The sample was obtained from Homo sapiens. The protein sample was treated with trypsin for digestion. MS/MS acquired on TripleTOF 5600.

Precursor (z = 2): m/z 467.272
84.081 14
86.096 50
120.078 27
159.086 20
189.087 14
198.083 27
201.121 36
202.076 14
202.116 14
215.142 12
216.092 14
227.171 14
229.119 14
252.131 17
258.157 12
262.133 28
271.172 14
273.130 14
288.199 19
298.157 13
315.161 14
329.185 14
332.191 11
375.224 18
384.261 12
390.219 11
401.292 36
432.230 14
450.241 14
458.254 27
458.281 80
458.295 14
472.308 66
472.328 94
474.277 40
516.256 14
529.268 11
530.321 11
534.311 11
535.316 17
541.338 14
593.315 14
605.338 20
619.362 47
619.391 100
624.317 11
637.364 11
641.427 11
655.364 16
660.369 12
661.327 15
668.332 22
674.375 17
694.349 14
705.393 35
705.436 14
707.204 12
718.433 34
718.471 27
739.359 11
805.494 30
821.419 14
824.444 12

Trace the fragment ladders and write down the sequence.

Precursor m/z 467.272, charge 2+, neutral mass 932.529 Da.

y series (read from the C-terminus; start 19.018, water plus a proton):
y2 288.199: +269.181 = a mass that would fit L/I + R
y3 401.292: +113.093 = L/I
y4 472.328: +71.036 = A
y5 619.391: +147.063 = F
y6 718.471: +99.080 = V
y7 805.494: +87.023 = S
Last y ion to MH+: 128.04 = Q

What the steps support is QSVFAL[gap 269.181]; they leave the rest open. L is written for L/I.

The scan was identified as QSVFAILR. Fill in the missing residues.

269.181 = LR (calculated 269.185)
Peptide mass: 932.544 Da (calculated).

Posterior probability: 99%
Ions assigned: 86.096 imm L/I | 120.078 imm F | 271.172 y2-NH3+ | 288.199 y2+ | 315.161 b3+ | 384.261 y3-NH3+ | 401.292 y3+ | 458.281 parent-H2O++ | 472.328 y4+ | 619.391 y5+ | 718.471 y6+ | 805.494 y7+